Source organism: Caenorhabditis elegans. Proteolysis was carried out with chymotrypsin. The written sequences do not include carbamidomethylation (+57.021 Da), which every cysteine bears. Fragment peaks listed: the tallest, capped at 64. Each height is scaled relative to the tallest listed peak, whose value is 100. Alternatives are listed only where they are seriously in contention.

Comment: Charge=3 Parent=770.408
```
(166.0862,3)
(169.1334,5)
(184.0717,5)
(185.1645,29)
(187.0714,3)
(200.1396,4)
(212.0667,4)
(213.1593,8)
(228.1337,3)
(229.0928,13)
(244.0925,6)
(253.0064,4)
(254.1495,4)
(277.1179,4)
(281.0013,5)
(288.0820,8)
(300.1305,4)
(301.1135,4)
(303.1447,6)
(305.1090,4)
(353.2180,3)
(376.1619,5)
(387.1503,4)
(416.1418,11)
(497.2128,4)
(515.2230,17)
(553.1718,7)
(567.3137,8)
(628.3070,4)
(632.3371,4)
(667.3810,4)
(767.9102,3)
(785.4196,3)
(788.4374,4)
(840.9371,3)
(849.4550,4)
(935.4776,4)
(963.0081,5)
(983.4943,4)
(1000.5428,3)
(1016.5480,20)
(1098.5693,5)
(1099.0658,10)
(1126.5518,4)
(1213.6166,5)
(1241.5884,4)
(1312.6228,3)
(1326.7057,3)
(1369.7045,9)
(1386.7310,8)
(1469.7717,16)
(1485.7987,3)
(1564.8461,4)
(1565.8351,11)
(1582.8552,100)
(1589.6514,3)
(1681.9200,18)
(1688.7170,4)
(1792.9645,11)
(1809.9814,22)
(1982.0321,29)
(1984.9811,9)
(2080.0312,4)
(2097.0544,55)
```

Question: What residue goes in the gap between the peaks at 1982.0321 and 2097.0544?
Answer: The difference is 115.0223, which corresponds to aspartate (D), residue mass 115.0269.

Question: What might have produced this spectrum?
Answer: IVDGDQVPVGVVDVERSREQL
Match probability: 99%

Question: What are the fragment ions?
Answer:
y5 632.3371
y6 788.4374
y8 1016.5480
y12 1386.7310
y13 1485.7987
y14 1582.8552
y15 1681.9200
y16 1809.9814
y17 2+ 963.0081
y18 1982.0321
y19 2097.0544
y20 2+ 1098.5693
b2 213.1593
y10-NH3 1213.6166
y12-NH3 1369.7045
y14-H2O 1564.8461
y14-NH3 1565.8351
y16-NH3 1792.9645
y19-NH3 2080.0312
a2 185.1645
internal QV-CO 200.1396
internal QV 228.1337
internal DQ 244.0925
internal PVG 254.1495
internal DGD 288.0820
internal GDQ 301.1135
internal VPVG 353.2180
internal VDGD 387.1503
internal DGDQ 416.1418
internal PVGVVD 567.3137
y20 2+ isotope 1099.0658